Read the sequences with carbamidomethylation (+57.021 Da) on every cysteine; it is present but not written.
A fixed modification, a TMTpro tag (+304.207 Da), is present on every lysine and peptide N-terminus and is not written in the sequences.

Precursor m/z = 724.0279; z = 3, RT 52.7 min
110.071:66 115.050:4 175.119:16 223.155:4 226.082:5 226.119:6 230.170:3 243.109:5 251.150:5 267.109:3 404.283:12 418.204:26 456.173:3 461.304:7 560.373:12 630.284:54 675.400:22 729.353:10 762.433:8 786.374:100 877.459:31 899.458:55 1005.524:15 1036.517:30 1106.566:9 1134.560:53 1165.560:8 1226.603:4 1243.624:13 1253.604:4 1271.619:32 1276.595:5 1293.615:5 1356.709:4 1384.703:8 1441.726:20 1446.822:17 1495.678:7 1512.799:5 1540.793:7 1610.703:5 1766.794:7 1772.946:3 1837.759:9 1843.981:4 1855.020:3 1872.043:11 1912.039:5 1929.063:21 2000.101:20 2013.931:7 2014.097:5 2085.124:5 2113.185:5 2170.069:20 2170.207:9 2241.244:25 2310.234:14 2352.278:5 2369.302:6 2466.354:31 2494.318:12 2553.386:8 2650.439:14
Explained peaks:
175.119: y1
418.204: y3
630.284: y5
729.353: y6
786.374: y7
899.458: y8
1036.517: y9
1165.560: y10
1293.615: y11
1495.678: y13
1610.703: y14
1766.794: y16
404.283: b1
461.304: b2
560.373: b3
675.400: b4
762.433: b5
877.459: b6
1005.524: b7
1134.560: b8
1271.619: b9
1384.703: b10
1441.726: b11
1540.793: b12
1276.595: y11-NH3
1253.604: b9-H2O
1106.566: a8
1243.624: a9
1356.709: a10
1512.799: a12
2170.069: parent
223.155: int HL-CO
251.150: int HL
267.109: int EH
456.173: int PDNE
110.071: immonium H
Match: VGVDSDQEHLGVPDNER
How sure: 99%
Modifications: only the fixed ones
Calculated monoisotopic mass: 2169.0623 Da
Error: -0.2 ppm
Intensity explained: 72%
Backbone bonds with an ion: 14 of 16
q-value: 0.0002
Protein's organism: Rattus norvegicus
Precursor neutral mass: 2169.062 Da

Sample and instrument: Organism: Rattus norvegicus. Recorded for this sample: material: hippocampus; time: young adult (8 weeks old at start); tmt mix: ethanol gavage and water gavage rats; fraction: 5. The digest was prepared with trypsin. Spectra from Q Exactive HF.